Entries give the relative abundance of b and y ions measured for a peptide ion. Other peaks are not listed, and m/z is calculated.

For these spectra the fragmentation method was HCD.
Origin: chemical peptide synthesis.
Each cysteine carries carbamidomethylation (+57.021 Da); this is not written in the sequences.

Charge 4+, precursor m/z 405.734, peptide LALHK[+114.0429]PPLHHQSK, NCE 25
147.113 3 y1
185.128 8 b2
234.145 2 y2
250.135 4 y4^2
315.175 3 y8^3
318.664 3 y5^2
339.208 4 b5^2
362.203 2 y3
395.888 4 y9^3
423.733 4 y7^2
435.271 2 b4
436.261 1 b7^2
441.574 31 y10^3
472.259 25 y8^2
479.269 47 y11^3
491.941 1 b12^3
499.262 7 y4
502.948 100 y12^3
593.328 16 y9^2
636.321 4 y5
661.857 12 y10^2
677.409 1 b5
846.458 2 y7
943.511 3 y8

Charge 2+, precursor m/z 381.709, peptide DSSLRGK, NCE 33
147.113 11 y1
203.066 10 b2
204.134 7 y2
237.163 2 y4^2
280.679 18 y5^2
324.195 25 y6^2
360.235 15 y3
473.319 40 y4
559.283 2 b5
560.352 100 y5
616.305 2 b6
647.383 17 y6

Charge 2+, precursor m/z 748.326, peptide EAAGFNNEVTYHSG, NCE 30
163.071 3 y2
201.087 48 b2
272.124 13 b3
300.130 86 y3
329.146 13 b4
463.194 33 y4
476.214 7 b5
564.241 100 y5
584.257 5 y10^2
648.286 8 y12^2
663.310 51 y6
792.352 29 y7
833.342 6 b8
906.395 37 y8
1020.438 72 y9
1167.506 20 y10
1224.528 35 y11
1295.565 14 y12